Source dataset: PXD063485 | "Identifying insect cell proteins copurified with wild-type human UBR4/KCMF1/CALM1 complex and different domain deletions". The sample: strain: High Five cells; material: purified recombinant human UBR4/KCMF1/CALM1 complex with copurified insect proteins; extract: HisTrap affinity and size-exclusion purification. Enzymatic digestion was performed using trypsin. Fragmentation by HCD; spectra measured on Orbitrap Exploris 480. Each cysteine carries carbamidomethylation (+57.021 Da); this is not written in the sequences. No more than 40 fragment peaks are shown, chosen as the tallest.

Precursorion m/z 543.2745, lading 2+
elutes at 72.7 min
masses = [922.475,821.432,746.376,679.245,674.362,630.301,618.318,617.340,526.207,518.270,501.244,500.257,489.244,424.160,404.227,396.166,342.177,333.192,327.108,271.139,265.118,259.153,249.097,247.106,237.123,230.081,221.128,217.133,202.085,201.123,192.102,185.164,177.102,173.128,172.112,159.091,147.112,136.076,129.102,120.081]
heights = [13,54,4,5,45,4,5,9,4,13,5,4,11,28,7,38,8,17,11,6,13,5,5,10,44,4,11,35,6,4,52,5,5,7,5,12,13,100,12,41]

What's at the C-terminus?
Residue: lysine (K).

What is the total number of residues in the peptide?
9 residues in total.

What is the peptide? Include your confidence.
{"YTFGVNAWK": "secure, 99%"}

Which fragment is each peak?
136.08 is imm(Y) | 821.43 is y7 | 674.36 is y6 | 237.12 is a2 | 120.08 is imm(F) | 333.19 is y2 | 922.48 is y8 | 518.27 is y4 | 147.11 is y1 | 265.12 is b2 | 129.10 is y1-H2O | 159.09 is imm(W) | 247.11 is b2-H2O | 617.34 is y5 | 342.18 is int GVNA | 404.23 is y3 | 271.14 is int GVN | 501.24 is y4-NH3 | 500.26 is y4-H2O

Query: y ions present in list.
y1, y2, y3, y4, y5, y6, y7 and y8.

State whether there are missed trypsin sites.
There are none.